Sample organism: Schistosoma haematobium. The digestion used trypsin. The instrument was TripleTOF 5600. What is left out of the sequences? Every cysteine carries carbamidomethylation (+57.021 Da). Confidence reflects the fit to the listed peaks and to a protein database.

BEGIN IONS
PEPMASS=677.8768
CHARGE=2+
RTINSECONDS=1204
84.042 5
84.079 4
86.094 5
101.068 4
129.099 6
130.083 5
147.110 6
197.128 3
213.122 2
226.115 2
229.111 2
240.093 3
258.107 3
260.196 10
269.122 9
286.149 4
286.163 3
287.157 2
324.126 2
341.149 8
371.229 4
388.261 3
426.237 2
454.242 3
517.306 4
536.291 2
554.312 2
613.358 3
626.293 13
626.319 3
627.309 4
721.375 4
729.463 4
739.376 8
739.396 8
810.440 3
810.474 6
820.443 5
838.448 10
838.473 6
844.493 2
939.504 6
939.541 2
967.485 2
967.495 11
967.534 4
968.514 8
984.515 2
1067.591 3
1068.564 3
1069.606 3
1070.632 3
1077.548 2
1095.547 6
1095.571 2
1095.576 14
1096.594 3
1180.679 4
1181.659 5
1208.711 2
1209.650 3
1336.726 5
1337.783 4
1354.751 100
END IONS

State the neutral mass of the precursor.
1353.739 Da, from (m/z − 1.00728) × 2.

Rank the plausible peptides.
ERPQDLVEQLK
P(correct): 0.99

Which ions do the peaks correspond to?
immonium E-H2O at 84.042, immonium K-NH3 at 84.079, immonium L/I at 86.094, immonium Q at 101.068, y1-NH3 at 130.083, y1 at 147.110, y2 at 260.196, b2-NH3 at 269.122, b2 at 286.149, b2 M+1 at 287.157, internal PQD at 341.149, y3-NH3 at 371.229, y3 at 388.261, y4 at 517.306, y10++ at 613.358, b5 at 626.293, b6-H2O at 721.375, y6 at 729.463, b6 at 739.376, b7-H2O at 820.443, b7 at 838.448, y7 at 844.493, a8 at 939.504, b8 at 967.485, y9 at 1069.606, b9-H2O at 1077.548, b9 at 1095.547, y10-NH3 at 1208.711, precursor at 1354.751

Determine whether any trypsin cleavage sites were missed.
There are none.

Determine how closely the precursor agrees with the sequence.
Error +10.2 ppm vs. calculated m/z 677.8699.